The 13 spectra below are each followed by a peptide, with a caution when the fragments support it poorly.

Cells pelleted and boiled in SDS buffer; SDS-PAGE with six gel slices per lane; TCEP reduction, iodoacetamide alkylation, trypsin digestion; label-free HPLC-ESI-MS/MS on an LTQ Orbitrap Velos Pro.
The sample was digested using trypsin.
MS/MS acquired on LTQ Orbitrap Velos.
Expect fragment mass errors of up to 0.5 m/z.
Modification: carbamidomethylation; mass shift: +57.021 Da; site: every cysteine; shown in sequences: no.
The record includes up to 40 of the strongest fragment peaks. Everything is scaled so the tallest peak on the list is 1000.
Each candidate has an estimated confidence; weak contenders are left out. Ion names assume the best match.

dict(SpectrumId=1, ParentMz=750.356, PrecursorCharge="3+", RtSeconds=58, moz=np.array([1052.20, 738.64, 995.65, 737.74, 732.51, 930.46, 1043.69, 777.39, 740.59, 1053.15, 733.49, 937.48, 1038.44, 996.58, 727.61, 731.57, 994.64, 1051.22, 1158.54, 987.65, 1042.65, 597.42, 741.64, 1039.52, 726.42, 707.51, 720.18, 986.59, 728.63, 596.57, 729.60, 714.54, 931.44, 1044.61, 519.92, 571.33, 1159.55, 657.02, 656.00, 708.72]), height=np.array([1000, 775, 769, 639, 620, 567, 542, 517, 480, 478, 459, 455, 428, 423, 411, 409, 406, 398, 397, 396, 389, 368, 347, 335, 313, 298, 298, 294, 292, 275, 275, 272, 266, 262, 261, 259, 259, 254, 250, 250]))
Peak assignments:
519.92  y9++
657.02  b12++
731.57  y19+++
777.39  y7
937.48  y8
986.59  b18-H2O++
995.65  b18++
1038.44  y9
1052.20  b19++
Best match: GIHP[+15.9949]NYVEITATCSCGNVIK
Match confidence: unlikely
Runners-up: GIH[+15.9949]PNYVEITATCSCGNVIK, unlikely
The doubt is over which residue is modified.

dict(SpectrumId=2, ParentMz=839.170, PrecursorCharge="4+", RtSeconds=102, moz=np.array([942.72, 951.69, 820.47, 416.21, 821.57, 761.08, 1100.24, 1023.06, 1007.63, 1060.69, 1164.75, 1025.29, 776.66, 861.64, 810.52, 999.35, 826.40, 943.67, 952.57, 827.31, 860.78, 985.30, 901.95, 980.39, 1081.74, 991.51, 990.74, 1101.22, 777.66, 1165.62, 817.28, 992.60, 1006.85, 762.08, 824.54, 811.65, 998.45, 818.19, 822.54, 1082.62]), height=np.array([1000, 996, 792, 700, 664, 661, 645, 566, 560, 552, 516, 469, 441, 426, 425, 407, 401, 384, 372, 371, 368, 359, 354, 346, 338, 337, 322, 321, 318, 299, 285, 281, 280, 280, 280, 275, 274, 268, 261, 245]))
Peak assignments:
416.21  y4
901.95  b17++
951.69  b18++
990.74  y27+++
991.51  y9
1025.29  b19++
1060.69  b20++
Best match: GLNVMQNLLTAHPDVQAVFAQNDEM[+15.9949]ALGALR picked at isotope +1
Match confidence: likely
Runners-up: GLNVMQNLLTAHPDVQAVFAQN[+0.9840]DEM[+15.9949]ALGALR, unlikely; GLNVMQNLLTAHPDVQAVFAQ[+0.9840]NDEM[+15.9949]ALGALR, unlikely

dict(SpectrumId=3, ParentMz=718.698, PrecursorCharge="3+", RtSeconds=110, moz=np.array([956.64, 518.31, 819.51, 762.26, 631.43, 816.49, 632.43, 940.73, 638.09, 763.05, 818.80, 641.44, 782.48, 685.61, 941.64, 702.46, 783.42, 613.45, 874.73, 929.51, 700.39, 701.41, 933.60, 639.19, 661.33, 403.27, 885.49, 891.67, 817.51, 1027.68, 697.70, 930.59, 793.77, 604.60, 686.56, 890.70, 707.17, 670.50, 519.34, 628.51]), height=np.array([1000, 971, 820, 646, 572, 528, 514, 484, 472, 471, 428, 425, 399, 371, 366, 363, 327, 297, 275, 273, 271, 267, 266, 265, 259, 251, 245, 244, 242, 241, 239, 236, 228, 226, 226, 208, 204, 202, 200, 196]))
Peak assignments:
403.27  y3
518.31  y4
519.34  y4 M+1
613.45  b12++ or y5-H2O
631.43  y5
702.46  y6
762.26  b15++
816.49  y7
817.51  y7 M+1
818.80  b16++
929.51  y8
956.64  y18++
Best match: EIPQ[+0.9840]VAGSLEEALNALDLDR
Match confidence: probable
Runners-up: -

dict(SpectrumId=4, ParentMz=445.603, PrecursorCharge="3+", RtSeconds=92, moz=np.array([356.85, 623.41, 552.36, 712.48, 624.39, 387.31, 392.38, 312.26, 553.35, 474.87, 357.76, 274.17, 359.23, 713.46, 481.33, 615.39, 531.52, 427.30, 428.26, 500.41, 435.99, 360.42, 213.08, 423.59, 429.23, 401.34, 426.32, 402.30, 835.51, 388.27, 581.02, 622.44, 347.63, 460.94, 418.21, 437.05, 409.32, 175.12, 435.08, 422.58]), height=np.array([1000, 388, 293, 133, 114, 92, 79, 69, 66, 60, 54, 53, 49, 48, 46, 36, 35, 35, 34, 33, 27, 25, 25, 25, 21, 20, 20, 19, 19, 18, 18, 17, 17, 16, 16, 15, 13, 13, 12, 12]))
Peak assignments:
274.17  y2
312.26  b6++
356.85  y6++
387.31  y3
388.27  y3 M+1
392.38  y7++
474.87  b9++
481.33  b4
500.41  y4
531.52  b10++
552.36  b5
553.35  b5 M+1
615.39  y5
623.41  b6
624.39  b6 M+1
712.48  y6
713.46  y6 M+1
835.51  b8
Best match: [+26.0157]-LLDLAAPDIIVR
Match confidence: probable
Runners-up: -

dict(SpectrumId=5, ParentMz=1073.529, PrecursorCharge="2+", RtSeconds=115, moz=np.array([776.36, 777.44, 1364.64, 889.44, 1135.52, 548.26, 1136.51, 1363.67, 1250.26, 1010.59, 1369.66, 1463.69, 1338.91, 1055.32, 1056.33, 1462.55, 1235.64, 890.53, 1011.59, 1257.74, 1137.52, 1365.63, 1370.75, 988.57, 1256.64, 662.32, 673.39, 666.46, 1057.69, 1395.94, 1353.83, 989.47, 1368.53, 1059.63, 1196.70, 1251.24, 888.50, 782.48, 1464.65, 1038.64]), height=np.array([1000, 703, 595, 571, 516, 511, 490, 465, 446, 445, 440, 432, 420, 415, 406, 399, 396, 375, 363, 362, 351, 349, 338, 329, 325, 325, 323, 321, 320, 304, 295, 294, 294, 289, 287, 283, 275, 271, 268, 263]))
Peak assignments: none
Best match: none found

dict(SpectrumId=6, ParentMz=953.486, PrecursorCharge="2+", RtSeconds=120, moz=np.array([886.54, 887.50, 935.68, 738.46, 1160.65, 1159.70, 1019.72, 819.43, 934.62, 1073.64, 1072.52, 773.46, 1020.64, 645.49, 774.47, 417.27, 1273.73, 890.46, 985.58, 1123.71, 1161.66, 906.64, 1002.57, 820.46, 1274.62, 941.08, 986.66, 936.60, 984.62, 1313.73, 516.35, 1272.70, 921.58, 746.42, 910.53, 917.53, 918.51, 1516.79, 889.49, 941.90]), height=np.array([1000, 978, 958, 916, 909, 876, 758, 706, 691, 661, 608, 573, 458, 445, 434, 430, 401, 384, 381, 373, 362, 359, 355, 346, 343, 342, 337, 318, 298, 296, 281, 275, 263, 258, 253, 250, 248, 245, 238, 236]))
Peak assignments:
417.27  y3
516.35  y4
645.49  y5
746.42  b6
774.47  y6
1073.64  y9
1160.65  y10
1161.66  y10 M+1
1273.73  y11
1274.62  y11 M+1
1516.79  y13
Best match: FEINELSSVIQ[+0.9840]EVLER
Match confidence: possible
Runners-up: FEIN[+0.9840]ELSSVIQEVLER, unlikely
The doubt is over which residue is modified.

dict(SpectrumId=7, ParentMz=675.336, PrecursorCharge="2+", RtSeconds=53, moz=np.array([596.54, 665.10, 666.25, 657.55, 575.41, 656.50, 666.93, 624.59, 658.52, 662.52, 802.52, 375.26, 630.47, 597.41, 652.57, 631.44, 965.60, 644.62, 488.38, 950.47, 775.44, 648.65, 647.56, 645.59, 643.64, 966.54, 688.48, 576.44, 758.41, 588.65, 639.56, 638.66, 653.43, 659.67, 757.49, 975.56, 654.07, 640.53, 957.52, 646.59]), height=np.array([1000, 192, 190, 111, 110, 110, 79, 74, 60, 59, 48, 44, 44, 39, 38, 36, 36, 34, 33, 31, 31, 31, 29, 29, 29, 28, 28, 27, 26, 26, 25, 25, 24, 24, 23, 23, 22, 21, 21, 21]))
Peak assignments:
375.26  y3
488.38  y4
575.41  y5
576.44  y5 M+1
596.54  y10++
688.48  y6
757.49  b7-H2O
758.41  b7-NH3
775.44  b7
802.52  y7
957.52  b9-H2O
965.60  y8
966.54  y8 M+1
975.56  b9
Best match: GTPEYNISLGE[+14.0157]R
Match confidence: probable
Runners-up: -

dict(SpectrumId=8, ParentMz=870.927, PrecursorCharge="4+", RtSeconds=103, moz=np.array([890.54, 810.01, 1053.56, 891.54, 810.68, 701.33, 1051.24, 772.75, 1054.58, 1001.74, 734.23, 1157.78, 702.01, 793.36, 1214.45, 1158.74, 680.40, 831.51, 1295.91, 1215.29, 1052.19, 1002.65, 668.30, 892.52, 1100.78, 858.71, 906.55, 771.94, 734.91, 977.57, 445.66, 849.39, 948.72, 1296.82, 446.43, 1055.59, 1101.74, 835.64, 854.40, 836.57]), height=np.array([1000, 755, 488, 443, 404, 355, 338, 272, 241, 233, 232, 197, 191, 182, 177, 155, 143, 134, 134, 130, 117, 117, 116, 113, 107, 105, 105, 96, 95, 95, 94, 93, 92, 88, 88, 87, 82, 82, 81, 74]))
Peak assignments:
668.30  b18+++
701.33  b19+++
734.23  b20+++
793.36  y7
810.01  b22+++
831.51  y22+++
890.54  y8
891.54  y8 M+1
1001.74  b18++
1051.24  b19++
1053.56  y9
1054.58  y9 M+1
1100.78  b20++ or y20-H2O++
1157.78  b21++
1214.45  b22++
1295.91  b23++
Best match: GQDDAIMEQHHIAPIDMVVVNLYPFAETVAR picked at isotope +1
Match confidence: possible
Runners-up: GQ[+0.9840]DDAIMEQHHIAPIDMVVVNLYPFAETVAR, unlikely; GQDDAIMEQ[+0.9840]HHIAPIDMVVVNLYPFAETVAR, unlikely; GQDDAIMEQHHIAPIDMVVVN[+0.9840]LYPFAETVAR, unlikely
Either deamidation, or the instrument picked a heavier isotope.

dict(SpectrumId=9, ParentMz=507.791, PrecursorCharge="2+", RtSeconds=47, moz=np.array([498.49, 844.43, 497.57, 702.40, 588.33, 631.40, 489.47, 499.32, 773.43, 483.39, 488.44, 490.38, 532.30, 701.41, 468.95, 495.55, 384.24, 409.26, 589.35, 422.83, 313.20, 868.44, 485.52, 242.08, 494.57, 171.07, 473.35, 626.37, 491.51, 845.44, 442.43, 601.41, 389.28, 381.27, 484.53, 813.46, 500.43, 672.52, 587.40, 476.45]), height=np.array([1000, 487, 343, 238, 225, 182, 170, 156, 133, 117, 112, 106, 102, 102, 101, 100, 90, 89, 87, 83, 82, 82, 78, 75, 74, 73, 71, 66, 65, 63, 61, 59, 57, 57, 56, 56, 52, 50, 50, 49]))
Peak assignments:
171.07  b2
242.08  b3
313.20  b4
384.24  b5
389.28  y3
422.83  y8++
483.39  b6
498.49  parent-H2O++
532.30  y4
626.37  b7
631.40  y5
702.40  y6
773.43  y7
844.43  y8
845.44  y8 M+1
868.44  b9
Best match: AVAAAVE[+14.0157]ELK
Match confidence: probable
Runners-up: -

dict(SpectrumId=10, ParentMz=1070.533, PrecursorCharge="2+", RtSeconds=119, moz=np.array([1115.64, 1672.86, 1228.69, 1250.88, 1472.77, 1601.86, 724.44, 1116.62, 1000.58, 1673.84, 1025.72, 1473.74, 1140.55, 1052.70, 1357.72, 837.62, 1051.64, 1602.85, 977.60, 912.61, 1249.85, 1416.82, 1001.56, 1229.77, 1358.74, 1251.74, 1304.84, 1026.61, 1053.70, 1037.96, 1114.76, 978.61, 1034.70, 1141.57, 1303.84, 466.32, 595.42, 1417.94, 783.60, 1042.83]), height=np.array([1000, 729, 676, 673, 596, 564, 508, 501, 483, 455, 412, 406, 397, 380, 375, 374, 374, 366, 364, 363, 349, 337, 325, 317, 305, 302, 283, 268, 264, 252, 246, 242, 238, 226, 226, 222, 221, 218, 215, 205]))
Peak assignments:
466.32  y4
595.42  y5
724.44  y6
783.60  b8
837.62  y7
912.61  b9
1000.58  y8
1001.56  y8 M+1
1025.72  b10
1026.61  b10 M+1
1115.64  y9
1116.62  y9 M+1
1140.55  b11
1141.57  b11 M+1
1228.69  y10
1229.77  y10 M+1
1303.84  b12
1357.72  y11
1358.74  y11 M+1
1416.82  b13
1417.94  b13 M+1
1472.77  y12
1473.74  y12 M+1
1601.86  y13
1602.85  y13 M+1
1672.86  y14
1673.84  y14 M+1
Best match: LGLALAEDEIDYLQ[+0.9840]EAFTK
Match confidence: confident
Runners-up: -

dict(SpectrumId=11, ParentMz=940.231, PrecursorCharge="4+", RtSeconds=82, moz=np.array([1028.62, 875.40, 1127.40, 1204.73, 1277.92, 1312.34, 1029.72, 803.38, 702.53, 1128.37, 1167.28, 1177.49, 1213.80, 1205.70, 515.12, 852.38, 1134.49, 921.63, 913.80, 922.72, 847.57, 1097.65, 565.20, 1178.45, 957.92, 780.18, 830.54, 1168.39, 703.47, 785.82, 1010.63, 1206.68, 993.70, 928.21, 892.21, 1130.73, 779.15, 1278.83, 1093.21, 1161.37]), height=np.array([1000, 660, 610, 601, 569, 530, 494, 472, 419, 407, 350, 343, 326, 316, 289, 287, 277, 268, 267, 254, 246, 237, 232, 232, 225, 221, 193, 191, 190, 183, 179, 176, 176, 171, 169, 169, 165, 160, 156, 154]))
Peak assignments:
515.12  y9++
702.53  y6
703.47  y6 M+1
830.54  y7
957.92  b18++
1010.63  y9-H2O
1028.62  y9
1029.72  y9 M+1
1167.28  b33+++
1204.73  b34+++
Best match: GNVVNLSLGFSHPVDHQLP[+15.9949]AGITAECPTQTEIVLK
Match confidence: unlikely
Runners-up: GNVVNLSLGFSHPVDHQLPAGITAECP[+15.9949]TQTEIVLK, unlikely
The doubt is over which residue is modified.

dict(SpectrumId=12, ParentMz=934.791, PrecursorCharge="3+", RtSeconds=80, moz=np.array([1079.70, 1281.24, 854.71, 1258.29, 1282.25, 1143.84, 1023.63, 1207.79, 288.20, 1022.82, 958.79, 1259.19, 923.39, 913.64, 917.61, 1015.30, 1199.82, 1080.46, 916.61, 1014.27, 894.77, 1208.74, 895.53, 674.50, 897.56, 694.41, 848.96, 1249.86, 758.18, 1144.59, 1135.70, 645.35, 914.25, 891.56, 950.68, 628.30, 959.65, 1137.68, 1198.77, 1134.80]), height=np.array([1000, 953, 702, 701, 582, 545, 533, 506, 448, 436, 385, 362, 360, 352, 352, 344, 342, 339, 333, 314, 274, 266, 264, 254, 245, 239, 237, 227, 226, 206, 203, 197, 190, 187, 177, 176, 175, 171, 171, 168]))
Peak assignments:
288.20  y2
628.30  b5-NH3
645.35  b5
674.50  y10++
694.41  y5
758.18  b6
854.71  y20+++
894.77  y14++
958.79  y15++
1014.27  b8 or y16-H2O++
1022.82  y16++
1079.70  y17++
1134.80  y18-H2O++
1143.84  y18++
1198.77  y19-H2O++
1207.79  y19++
1258.29  b20++
1281.24  y20++
Best match: LQM[+15.9949]QQLQQNN[+0.9840]IVYFDLDKYDIR
Match confidence: unlikely
Runners-up: LQM[+15.9949]QQLQQN[+0.9840]NIVYFDLDKYDIR, unlikely; LQM[+15.9949]QQLQQ[+0.9840]NNIVYFDLDKYDIR, unlikely; LQM[+15.9949]QQLQ[+0.9840]QNNIVYFDLDKYDIR, unlikely
The doubt is over which residue is modified.

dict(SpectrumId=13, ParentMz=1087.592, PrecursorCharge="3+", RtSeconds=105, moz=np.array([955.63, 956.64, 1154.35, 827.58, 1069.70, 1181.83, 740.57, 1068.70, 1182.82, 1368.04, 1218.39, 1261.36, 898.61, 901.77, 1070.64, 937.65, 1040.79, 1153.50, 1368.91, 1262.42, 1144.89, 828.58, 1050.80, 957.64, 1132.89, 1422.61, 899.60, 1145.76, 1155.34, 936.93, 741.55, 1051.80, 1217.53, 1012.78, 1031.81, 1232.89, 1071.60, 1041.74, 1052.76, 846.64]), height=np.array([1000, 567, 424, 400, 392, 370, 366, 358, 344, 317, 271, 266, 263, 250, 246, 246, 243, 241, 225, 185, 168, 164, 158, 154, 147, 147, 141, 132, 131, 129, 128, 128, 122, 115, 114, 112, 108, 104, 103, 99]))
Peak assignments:
740.57  y6
741.55  y6 M+1
827.58  y7
828.58  y7 M+1
898.61  y8
899.60  y8 M+1
937.65  y9-H2O
955.63  y9
956.64  y9 M+1
1031.81  b20-H2O++
1040.79  b20++
1068.70  y10
1144.89  y22++ or b22-H2O++
1181.83  y11
1182.82  y11 M+1
1261.36  b25++
1368.04  y26++
Best match: LVAQN[+0.9840]PVSYNFHVPLADGGVLLGASPELLLR
Match confidence: unlikely
Runners-up: LVAQNPVSYN[+0.9840]FHVPLADGGVLLGASPELLLR, unlikely; LVAQ[+0.9840]NPVSYNFHVPLADGGVLLGASPELLLR, unlikely; LVAQNPVSYNFHVPLADGGVLLGASPELLLR picked at isotope +1, unlikely